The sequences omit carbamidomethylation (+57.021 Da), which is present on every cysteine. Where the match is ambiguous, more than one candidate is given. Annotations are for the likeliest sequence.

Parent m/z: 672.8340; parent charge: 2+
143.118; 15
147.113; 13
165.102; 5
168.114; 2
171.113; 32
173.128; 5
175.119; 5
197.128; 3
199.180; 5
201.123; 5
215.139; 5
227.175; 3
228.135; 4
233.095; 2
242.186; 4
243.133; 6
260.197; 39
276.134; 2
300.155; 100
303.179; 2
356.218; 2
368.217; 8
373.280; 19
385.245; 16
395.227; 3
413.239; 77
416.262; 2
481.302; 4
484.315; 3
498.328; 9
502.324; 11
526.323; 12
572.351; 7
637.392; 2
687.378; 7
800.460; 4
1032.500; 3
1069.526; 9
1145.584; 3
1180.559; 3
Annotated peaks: 1069.526 -> y10 | 687.378 -> y6 | 572.351 -> y5 | 175.119 -> y1 | 800.460 -> y7 | 1180.559 -> y11-NH3 | 416.262 -> y3 | 276.134 -> b2 | 303.179 -> y2
Likeliest peptide: FQN[-17.0265]GDIDGVLQR
ID confidence: 0.35
Alternatives: n/a
Neutral mass: 1343.653 Da

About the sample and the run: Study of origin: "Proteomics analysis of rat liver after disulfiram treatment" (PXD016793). Organism of origin: Rattus norvegicus. Experimental condition: strain: Sprague-Dawley; material: liver; treatment: disulfiram; dose: 100 mg/kg body weight; medium: standard diet; time: 12 weeks. The enzyme used for digestion was trypsin. Fragment spectra were generated by HCD and measured on Q Exactive.